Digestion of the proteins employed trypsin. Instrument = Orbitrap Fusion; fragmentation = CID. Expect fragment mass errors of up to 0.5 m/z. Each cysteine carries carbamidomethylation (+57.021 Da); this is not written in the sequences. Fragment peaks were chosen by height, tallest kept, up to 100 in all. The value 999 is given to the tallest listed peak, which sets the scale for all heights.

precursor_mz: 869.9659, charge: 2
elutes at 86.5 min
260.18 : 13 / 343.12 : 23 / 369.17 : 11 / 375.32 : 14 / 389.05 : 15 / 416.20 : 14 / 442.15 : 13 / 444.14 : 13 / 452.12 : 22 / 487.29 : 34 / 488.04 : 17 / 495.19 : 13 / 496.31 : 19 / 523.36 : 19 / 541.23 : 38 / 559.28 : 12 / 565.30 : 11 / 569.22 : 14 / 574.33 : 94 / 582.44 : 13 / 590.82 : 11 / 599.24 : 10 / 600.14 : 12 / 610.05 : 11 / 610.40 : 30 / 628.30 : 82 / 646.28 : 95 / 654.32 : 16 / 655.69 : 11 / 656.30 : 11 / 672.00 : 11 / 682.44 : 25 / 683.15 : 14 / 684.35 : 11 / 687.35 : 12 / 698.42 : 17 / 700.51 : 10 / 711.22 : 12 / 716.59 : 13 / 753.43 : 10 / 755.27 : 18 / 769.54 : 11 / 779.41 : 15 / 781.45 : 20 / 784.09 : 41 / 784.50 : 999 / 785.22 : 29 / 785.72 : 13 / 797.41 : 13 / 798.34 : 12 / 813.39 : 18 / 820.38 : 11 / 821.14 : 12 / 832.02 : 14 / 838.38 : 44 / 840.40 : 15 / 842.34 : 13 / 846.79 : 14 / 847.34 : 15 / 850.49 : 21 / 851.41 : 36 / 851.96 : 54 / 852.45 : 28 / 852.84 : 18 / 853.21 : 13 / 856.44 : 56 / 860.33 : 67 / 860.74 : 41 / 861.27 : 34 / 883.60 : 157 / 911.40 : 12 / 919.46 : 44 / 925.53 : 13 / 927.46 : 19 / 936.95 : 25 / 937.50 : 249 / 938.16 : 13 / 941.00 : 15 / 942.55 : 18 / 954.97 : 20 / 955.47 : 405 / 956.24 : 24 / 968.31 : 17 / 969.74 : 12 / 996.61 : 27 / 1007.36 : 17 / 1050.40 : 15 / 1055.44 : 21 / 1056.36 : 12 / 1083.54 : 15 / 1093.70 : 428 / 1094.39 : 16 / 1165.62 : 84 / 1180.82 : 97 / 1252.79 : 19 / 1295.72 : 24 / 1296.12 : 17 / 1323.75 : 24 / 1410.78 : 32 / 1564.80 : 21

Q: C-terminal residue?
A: R (arginine).

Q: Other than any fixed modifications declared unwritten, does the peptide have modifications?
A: No, none.

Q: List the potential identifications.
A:
1. GTVADDSPIVPISAQLR	99%

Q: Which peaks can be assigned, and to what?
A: 487.29 (y4) | 541.23 (b6-H2O) | 574.33 (y5) | 628.30 (b7-H2O) | 646.28 (b7) | 784.50 (y7) | 838.38 (b9-H2O) | 856.44 (b9) | 883.60 (y8) | 937.50 (b10-H2O) | 955.47 (b10) | 996.61 (y9) | 1093.70 (y10) | 1165.62 (b12) | 1180.82 (y11) | 1323.75 (b14) | 1410.78 (y13) | 1564.80 (b16)

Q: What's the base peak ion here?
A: m/z: 784.50 | Ion: y7 | Description: the last 7 residues (PISAQLR), charge 1+

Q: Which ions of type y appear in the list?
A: y4, y5, y7, y8, y9, y10, y11 and y13.